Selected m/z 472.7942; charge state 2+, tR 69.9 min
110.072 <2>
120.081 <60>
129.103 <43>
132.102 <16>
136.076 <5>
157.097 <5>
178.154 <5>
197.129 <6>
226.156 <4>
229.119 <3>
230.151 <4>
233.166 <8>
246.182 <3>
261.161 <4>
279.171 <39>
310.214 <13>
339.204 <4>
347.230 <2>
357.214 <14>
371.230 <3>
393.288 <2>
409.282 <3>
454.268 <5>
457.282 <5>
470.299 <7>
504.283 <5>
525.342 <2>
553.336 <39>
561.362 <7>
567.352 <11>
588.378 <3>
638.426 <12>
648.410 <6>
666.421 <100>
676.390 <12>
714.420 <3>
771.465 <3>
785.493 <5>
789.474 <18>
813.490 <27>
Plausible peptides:
1) KEVPVIFI: 0.99
Elemental formula: C47H77N9O11; Monoisotopic mass: 943.5743 Da; Error: -0.4 ppm; Matched intensity: 71%; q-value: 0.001; From protein: Ral GTPase-activating protein subunit beta (RALGAPB, Q86X10); Protein's organism: Homo sapiens; Neutral mass: 943.574 Da
Matched peaks:
110.072 <2> = unknown
120.081 <60> = Imm-F
129.103 <43> = unknown
132.102 <16> = y1
136.076 <5> = unknown
157.097 <5> = unknown
178.154 <5> = unknown
197.129 <6> = int. VP
226.156 <4> = unknown
229.119 <3> = int. EV
230.151 <4> = a2
233.166 <8> = unknown
246.182 <3> = unknown
261.161 <4> = y2-H2O
279.171 <39> = y2
310.214 <13> = int. PVI
339.204 <4> = b3-H2O
347.230 <2> = unknown
357.214 <14> = b3
371.230 <3> = unknown
393.288 <2> = unknown
409.282 <3> = int. VPVI
454.268 <5> = b4
457.282 <5> = int. PVIF
470.299 <7> = unknown
504.283 <5> = unknown
525.342 <2> = a5
553.336 <39> = b5
561.362 <7> = unknown
567.352 <11> = unknown
588.378 <3> = y5
638.426 <12> = a6
648.410 <6> = b6-H2O
666.421 <100> = b6
676.390 <12> = unknown
714.420 <3> = unknown
771.465 <3> = unknown
785.493 <5> = a7
789.474 <18> = unknown
813.490 <27> = b7
Further peaks fit a co-eluting peptide: GVLDTLTKV [z=2] - b2 157.10, y2 246.18, y3 347.23, y5 561.36, y6 676.39, y7 789.47

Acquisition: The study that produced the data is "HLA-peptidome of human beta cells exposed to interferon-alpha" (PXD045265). The sample analysed here came from Homo sapiens. The sample: strain: ECN90 beta-cell line; material: pancreatic beta cells; treatment: interferon-alpha; fraction: even HPLC fractions pool. Take into account that no protease digestion was applied to these peptides. Run on Q Exactive HF.